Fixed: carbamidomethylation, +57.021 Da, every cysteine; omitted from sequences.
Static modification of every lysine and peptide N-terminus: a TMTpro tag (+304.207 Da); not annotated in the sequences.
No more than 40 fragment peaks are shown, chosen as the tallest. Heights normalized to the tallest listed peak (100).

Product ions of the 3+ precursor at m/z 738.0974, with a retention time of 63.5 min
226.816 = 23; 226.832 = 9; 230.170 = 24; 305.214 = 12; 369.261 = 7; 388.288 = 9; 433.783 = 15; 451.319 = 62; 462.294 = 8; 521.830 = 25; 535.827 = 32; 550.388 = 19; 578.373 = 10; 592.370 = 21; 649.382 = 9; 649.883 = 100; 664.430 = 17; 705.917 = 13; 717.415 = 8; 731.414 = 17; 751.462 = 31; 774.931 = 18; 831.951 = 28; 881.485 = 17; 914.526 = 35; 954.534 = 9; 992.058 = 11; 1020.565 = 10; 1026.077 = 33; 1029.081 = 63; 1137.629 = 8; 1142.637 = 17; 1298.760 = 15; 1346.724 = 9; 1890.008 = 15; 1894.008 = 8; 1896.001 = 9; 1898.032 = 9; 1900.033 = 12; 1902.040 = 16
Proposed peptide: KEGFIDYSNVK
Est. probability: 99%
Modified residues: only the fixed ones | Molecular formula: C83[13C]21H165N17[15N]6O28 | Mass error: -0.8 ppm | Protein: Large ribosomal subunit protein uL24 (rplX, Q6MPB7) | Species: Bdellovibrio bacteriovorus
Marked peaks: 451.32 (y1); 550.39 (y2); 664.43 (y3); 751.46 (y4); 914.53 (y5); 1142.64 (y7); 1346.72 (y9); 369.26 (b1++); 433.78 (b2++); 462.29 (b3++); 535.83 (b4++); 592.37 (b5++); 1298.76 (b6); 649.88 (b6++); 731.41 (b7++); 774.93 (b8++); 831.95 (b9++); 881.49 (b10++); 305.21 (intact tag)

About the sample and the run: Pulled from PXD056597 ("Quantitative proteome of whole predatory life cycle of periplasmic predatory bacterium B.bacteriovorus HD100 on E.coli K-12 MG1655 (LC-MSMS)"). Origin (species): Bdellovibrio bacteriovorus HD100. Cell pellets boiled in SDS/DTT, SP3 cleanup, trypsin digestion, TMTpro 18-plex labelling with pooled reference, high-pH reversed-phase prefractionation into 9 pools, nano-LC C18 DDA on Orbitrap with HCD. Recorded for this sample: strain: HD100 and K-12 MG1655; material: cell pellet; genotype: wild type; medium: Ca/HEPES buffer. Digested with trypsin. Recorded on Orbitrap Fusion Lumos.